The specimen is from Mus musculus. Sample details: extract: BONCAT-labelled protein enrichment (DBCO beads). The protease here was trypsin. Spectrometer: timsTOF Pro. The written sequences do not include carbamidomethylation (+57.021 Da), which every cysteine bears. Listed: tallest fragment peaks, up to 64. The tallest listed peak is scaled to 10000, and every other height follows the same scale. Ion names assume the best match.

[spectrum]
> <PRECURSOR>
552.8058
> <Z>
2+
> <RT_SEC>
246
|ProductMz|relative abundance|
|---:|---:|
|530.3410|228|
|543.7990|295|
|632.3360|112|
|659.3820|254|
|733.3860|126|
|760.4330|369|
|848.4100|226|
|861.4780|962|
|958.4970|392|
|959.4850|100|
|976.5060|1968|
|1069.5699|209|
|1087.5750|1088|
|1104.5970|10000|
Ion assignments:
  530.3410 y4
  659.3820 y5 +E
  760.4330 y6 +T
  861.4780 y7 +T
  976.5060 y8 +D
  958.4970 b8
  959.4850 y8-NH3
  543.7990 precursor-H2O²⁺
  1104.5970 precursor
Proposed peptide: KDTTEQVRK - confident
Modifications: none
Chemical formula: C45H81N15O17
Theoretical neutral mass: 1103.5935 Da
Intensity explained: 89%
Bonds covered: 6 of 8
Protein match: Ataxin-2 (Atxn2, O70305)
Protein positions: 874-882
Taxon: Mus musculus
Observed mass: 1103.597 Da
Order not fixed by the main ion series: Q6-R8